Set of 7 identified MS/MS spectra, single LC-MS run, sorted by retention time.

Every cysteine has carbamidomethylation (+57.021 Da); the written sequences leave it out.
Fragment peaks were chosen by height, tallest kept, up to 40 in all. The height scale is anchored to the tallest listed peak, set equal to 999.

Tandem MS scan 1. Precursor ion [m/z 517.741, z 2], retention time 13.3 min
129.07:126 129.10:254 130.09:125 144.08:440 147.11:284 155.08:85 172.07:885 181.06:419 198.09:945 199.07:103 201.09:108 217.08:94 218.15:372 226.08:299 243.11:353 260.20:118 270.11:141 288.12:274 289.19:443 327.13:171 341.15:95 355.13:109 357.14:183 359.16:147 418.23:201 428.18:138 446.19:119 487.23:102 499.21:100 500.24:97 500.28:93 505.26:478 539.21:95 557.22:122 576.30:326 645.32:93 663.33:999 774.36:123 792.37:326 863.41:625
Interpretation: [+43.0058]-QAESASEAAK
ID confidence: 0.99
Other contenders: nothing close
PTMs: carbamylation on the N-terminus
Measured neutral mass: 1033.467 Da
What each peak is: y1 147.11, y2 218.15, y3 289.19, y4 418.23, y5 505.26, y6 576.30, y7 663.33, y8 792.37, y9 863.41, b1 172.07, b2 243.11, y1-H2O 129.10, y1-NH3 130.09, y7-H2O 645.32, y8-H2O 774.36, b2-NH3 226.08, b3-NH3 355.13, a1 144.08, ES-H2O internal 199.07, AE internal 201.09, ES internal 217.08, AES-H2O internal 270.11, AES internal 288.12, AESA internal 359.16

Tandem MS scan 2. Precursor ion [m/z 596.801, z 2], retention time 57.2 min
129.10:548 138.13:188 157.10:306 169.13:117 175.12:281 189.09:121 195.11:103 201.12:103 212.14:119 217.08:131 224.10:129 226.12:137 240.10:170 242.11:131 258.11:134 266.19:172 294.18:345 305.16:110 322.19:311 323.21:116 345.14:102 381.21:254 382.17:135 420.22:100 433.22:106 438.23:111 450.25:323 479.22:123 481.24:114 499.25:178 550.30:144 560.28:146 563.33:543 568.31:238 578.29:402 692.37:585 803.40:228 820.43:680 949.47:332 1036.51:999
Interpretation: [+43.0058]-LSEQELQFR
ID confidence: 0.99
Other contenders: nothing close
PTMs: carbamylation on the N-terminus
Measured neutral mass: 1191.587 Da
What each peak is: y1 175.12, y2 322.19, y3 450.25, y4 563.33, y5 692.37, y6 820.43, y7 949.47, y8 1036.51, b1 157.10, y2-NH3 305.16, y3-NH3 433.22, y6-NH3 803.40, b2-H2O 226.12, a1 129.10, SE-CO internal 189.09, SE internal 217.08, EQ-H2O internal 240.10, EQ internal 258.11, SEQ internal 345.14, QELQ internal 499.25

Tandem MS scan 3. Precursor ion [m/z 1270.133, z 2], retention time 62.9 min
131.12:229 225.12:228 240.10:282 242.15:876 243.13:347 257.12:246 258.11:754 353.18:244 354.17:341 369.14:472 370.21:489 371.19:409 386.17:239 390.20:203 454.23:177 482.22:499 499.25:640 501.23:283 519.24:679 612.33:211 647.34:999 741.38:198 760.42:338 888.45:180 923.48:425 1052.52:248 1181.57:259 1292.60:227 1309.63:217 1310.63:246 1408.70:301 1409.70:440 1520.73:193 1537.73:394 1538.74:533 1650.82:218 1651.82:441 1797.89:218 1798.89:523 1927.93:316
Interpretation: LQQELEFLEVQEEYIKDEQK selected as M+1
ID confidence: 0.90
Other contenders: nothing close
PTMs: none
Measured neutral mass: 2538.251 Da (M+1 peak)
What each peak is: y4 519.24, y5 647.34, y6 760.42, y7 923.48, y8 1052.52, y9 1181.57, y10 1309.63, y11 1408.70, y12 1537.73, y13 1650.82, y14 1797.89, b2 242.15, b3 370.21, b4 499.25, b5 612.33, b6 741.38, b7 888.45, y4-H2O 501.23, y10-NH3 1292.60, b2-NH3 225.12, b3-NH3 353.18, b4-NH3 482.22, QE-H2O internal 240.10, EL internal 243.13, QQ internal 257.12, QE internal 258.11, QEL internal 371.19, QQE internal 386.17, LEF internal 390.20, y10 isotope 1310.63, y11 isotope 1409.70, y12 isotope 1538.74, y13 isotope 1651.82, y14 isotope 1798.89

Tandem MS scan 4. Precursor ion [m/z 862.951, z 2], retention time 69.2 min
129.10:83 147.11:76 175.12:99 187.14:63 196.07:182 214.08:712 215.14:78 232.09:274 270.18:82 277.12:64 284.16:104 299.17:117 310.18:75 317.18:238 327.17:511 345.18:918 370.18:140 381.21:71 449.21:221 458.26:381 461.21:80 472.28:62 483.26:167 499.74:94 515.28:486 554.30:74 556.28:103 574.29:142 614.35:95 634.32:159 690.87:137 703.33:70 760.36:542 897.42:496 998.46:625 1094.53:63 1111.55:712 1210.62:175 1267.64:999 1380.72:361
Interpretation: [+43.0058]-STLLGVLTHGELDNGR
ID confidence: 0.99
Other contenders: nothing close
PTMs: carbamylation on the N-terminus
Measured neutral mass: 1723.887 Da
What each peak is: y1 175.12, y4 461.21, y5 574.29, y6 703.33, y7 760.36, y8 897.42, y8 2+ 449.21, y9 998.46, y9 2+ 499.74, y10 1111.55, y10 2+ 556.28, y11 1210.62, y12 1267.64, y12 2+ 634.32, y13 1380.72, y13 2+ 690.87, b2 232.09, b3 345.18, b4 458.26, b5 515.28, b6 614.35, y10-NH3 1094.53, b2-H2O 214.08, b3-H2O 327.17, a3 317.18, TL-CO internal 187.14, TL internal 215.14, LGV internal 270.18

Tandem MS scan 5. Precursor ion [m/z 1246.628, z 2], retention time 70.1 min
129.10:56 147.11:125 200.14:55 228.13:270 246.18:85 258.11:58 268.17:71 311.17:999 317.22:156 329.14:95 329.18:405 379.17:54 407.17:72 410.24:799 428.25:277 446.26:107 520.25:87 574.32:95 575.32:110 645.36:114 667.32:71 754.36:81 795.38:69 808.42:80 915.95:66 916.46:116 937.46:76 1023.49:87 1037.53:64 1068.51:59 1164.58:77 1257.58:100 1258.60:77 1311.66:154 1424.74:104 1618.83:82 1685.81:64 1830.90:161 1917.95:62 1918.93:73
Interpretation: [+43.0058]-AITVFSPDGHLFQVEYAQEAVK
ID confidence: 0.99
Other contenders: nothing close
PTMs: carbamylation on the N-terminus
Measured neutral mass: 2491.241 Da
What each peak is: y1 147.11, y2 246.18, y3 317.22, y4 446.26, y5 574.32, y6 645.36, y7 808.42, y8 937.46, y10 1164.58, y11 1311.66, y12 1424.74, y14 1618.83, y16 1830.90, y16 2+ 915.95, y17 1917.95, b2 228.13, b3 329.18, b4 428.25, b5 575.32, b10 1068.51, b17 1918.93, y1-H2O 129.10, b3-H2O 311.17, b4-H2O 410.24, a2 200.14, QE internal 258.11, AQE internal 329.14, PDGH internal 407.17, PDGHL internal 520.25, PDGHLF internal 667.32, y16 2+ isotope 916.46

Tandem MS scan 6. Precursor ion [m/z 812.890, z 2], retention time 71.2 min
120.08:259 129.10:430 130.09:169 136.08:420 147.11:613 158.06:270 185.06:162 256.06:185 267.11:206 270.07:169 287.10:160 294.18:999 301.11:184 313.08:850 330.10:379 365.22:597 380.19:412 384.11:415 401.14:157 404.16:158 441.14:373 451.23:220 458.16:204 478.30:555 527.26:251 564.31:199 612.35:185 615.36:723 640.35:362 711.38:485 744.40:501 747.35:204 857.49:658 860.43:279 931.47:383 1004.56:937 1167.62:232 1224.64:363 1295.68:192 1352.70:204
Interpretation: [+43.0058]-NN[+0.9840]GAGYFLEHLAFK
ID confidence: 0.98
Other contenders: nothing close
PTMs: carbamylation on the N-terminus and deamidation on N2
Measured neutral mass: 1623.765 Da
What each peak is: y1 147.11, y2 294.18, y3 365.22, y4 478.30, y5 615.36, y6 744.40, y7 857.49, y8 1004.56, y9 1167.62, y10 1224.64, y11 1295.68, y12 1352.70, b1 158.06, b3 330.10, b4 401.14, b5 458.16, y1-H2O 129.10, y1-NH3 130.09, b2-NH3 256.06, b3-NH3 313.08, b4-NH3 384.11, b5-NH3 441.14, EH internal 267.11, N[+0.9840]GAG internal 301.11, LEH internal 380.19, EHLA internal 451.23, FLEH internal 527.26, immonium F 120.08, immonium Y 136.08

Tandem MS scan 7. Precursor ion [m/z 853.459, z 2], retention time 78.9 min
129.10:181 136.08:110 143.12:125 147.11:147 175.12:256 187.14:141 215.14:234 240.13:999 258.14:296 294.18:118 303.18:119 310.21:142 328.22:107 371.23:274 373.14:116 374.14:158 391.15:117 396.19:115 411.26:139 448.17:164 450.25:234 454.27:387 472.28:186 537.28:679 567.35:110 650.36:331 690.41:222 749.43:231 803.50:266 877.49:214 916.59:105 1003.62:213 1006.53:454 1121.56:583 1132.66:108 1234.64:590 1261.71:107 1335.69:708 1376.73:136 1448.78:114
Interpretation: [+43.0058]-TLLTLDEQVLSFQR
ID confidence: 0.99
Other contenders: nothing close
PTMs: carbamylation on the N-terminus
Measured neutral mass: 1704.903 Da
What each peak is: y1 175.12, y2 303.18, y3 450.25, y4 537.28, y5 650.36, y6 749.43, y7 877.49, y8 1006.53, y9 1121.56, y10 1234.64, y11 1335.69, y12 1448.78, b2 258.14, b3 371.23, b4 472.28, b2-H2O 240.13, b4-H2O 454.27, b5-H2O 567.35, LT-CO internal 187.14, LT internal 215.14, LLT-H2O internal 310.21, LLT internal 328.22, DEQ internal 373.14

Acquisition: The biological source of the sample is Homo sapiens. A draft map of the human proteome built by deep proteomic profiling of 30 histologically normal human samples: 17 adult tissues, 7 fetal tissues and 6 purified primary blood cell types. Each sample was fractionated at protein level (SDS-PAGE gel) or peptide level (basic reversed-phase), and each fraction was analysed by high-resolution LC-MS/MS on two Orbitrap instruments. Sample conditions: clinical group: histologically normal; time: adult; material: CD4+ T cells; extract: basic reversed-phase peptide fractionation; method: basic reversed-phase fractionation, LTQ Orbitrap Elite; fraction: 15. Digestion: trypsin. The experiment used HCD for fragmentation.